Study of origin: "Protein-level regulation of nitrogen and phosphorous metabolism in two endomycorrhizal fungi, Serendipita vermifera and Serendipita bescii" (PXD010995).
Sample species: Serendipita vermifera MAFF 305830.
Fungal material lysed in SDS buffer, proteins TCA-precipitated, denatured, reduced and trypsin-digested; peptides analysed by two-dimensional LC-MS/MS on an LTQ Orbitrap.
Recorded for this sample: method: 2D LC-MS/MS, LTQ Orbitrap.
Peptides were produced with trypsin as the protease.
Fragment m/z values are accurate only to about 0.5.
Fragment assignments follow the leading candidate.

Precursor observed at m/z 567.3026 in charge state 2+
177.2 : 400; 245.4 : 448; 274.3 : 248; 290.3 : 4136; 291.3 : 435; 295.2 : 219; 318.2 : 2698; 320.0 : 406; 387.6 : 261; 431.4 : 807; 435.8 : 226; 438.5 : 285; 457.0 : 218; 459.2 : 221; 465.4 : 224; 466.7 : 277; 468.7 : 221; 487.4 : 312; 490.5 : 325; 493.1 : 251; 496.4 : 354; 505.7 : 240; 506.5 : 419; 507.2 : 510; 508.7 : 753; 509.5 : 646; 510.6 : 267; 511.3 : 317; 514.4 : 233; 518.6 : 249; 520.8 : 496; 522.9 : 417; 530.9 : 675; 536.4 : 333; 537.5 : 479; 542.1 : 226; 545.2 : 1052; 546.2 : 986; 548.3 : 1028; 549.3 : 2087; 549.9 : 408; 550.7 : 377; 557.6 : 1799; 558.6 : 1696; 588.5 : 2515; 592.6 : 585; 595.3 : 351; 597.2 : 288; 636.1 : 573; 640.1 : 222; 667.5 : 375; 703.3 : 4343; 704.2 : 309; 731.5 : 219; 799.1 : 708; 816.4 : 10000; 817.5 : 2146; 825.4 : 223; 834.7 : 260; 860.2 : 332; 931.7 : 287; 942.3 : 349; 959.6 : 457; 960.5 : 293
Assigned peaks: 274.3: y2+; 588.5: y5+; 703.3: y6+; 816.4: y7+; 318.2: b2+; 431.4: b3+; 177.2: a1+; 290.3: a2+; 704.2: y6+ isotope; 817.5: y7+ isotope
Best hit: [Carbamidomethyl]-FLIDGQEVR
Est. probability: 0.85
Other candidates: n/a
Mods: carbamidomethylation on the N-terminus | Formula: C50H80N14O16 | Error: +2.6 ppm | Intensity explained: 52% | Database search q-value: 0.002 | Protein: Glycoside hydrolase family 16 protein (M408DRAFT_114310, A0A0C2XKC0) | Residues whose order the peaks leave open: F1-L2, G5-E7, V8-R9